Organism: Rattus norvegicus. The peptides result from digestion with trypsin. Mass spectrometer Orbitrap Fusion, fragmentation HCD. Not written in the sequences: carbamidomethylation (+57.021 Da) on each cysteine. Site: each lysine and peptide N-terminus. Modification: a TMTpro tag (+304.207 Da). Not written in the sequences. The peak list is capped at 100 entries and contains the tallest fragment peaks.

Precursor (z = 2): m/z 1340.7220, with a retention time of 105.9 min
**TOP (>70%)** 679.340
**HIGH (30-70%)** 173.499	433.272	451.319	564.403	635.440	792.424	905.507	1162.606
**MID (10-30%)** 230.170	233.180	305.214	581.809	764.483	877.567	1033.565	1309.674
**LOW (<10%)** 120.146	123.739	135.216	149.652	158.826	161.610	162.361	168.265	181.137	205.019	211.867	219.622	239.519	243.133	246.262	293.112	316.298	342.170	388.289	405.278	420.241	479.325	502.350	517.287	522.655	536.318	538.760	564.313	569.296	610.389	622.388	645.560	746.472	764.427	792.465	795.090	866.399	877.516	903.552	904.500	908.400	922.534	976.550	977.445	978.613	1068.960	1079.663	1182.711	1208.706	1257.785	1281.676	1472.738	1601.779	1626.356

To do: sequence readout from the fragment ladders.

Neutral mass 2679.429 Da (precursor m/z 1340.7220, 2+).

The y ladder begins at 19.018 (water plus a proton) and is read from the C-terminus:
y1 451.319: +432.301 = K(+304.21)
y2 564.403: +113.084 = L/I
y3 635.440: +71.037 = A
y4 764.483: +129.043 = E
y5 877.567: +113.084 = L/I
y6 978.613: +101.046 = T
y7 1079.663: +101.050 = T
y8 1208.706: +129.043 = E
From the last y ion to the whole peptide (MH+): 1471.73 = an unread stretch

b series from the N-terminal end, starting value H+ (1.007):
b1 433.272: +432.265 = Q with the terminal +304.21
b2 564.313: +131.041 = M
b3 679.340: +115.027 = D
b4 792.424: +113.084 = L/I
b5 905.507: +113.083 = L/I
b6 1033.565: +128.058 = Q
b7 1162.606: +129.041 = E
b8 1309.674: +147.068 = F
b9 1472.738: +163.064 = Y
b10 1601.779: +129.041 = E

Record: peptide QMDLLQEFYETTLEALK, matched; mass 2679.433 Da, calculated. Note that the steps do not separate L from I.

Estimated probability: 0.99
Ions assigned: internal LE 243.133 | internal YE 293.112 | intact tag 305.214 | a1 405.278 | b1 433.272 | y1 451.319 | a2 536.318 | b2 564.313 | y2 564.403 | y3 635.440 | b3 679.340 | y4-H2O 746.472 | a4 764.427 | y4 764.483 | b4 792.424 | a5 877.516 | y5 877.567 | b5 905.507 | y6 978.613 | b6 1033.565 | y7 1079.663 | b7 1162.606 | y8 1208.706 | a8 1281.676 | b8 1309.674 | b9 1472.738 | b10 1601.779